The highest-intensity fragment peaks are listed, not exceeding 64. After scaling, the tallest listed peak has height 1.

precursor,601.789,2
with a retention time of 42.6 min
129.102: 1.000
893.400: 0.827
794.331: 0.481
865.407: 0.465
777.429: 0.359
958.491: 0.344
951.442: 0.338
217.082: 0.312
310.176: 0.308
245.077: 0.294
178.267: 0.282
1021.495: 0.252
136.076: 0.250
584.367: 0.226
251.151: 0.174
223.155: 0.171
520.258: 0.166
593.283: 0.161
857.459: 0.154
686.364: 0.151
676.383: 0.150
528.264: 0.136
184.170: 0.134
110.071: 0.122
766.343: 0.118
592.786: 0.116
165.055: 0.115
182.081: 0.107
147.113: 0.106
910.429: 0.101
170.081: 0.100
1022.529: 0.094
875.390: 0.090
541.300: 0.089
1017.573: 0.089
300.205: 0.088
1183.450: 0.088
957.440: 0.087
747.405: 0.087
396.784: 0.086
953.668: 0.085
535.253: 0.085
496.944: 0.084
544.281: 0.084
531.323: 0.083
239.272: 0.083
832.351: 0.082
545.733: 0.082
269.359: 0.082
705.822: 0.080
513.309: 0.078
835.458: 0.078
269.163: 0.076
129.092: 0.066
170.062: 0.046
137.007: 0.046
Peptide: DETYREVKY (0.99)
Calculated mass: 1201.5615 Da; Bond coverage: 5 of 8; From protein: Protein unc-93 homolog B1 (UNC93B1, Q9H1C4); Taxon: Homo sapiens; Neutral mass: 1201.563 Da; Residues the ladder does not order: D1-E2, Y4-E6
Explained peaks: Y immonium 136.076, y1 182.081, a2 217.082, b2 245.077, y2 310.176, prec-H2O++ 592.786, prec-H2O++ 13C 593.283, y5-H2O 676.383, b6 794.331, y6 857.459, a7 865.407, b7-H2O 875.390, b7 893.400, y7 958.491, b8 1021.495

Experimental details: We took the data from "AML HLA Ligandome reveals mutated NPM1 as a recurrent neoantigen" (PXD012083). The sample material stems from Homo sapiens. Experimental condition: clinical group: acute myeloid leukemia; extract: HLA-bound peptides (immunoprecipitation). Digestion protocol: none (no protease). For these spectra the fragmentation method was HCD.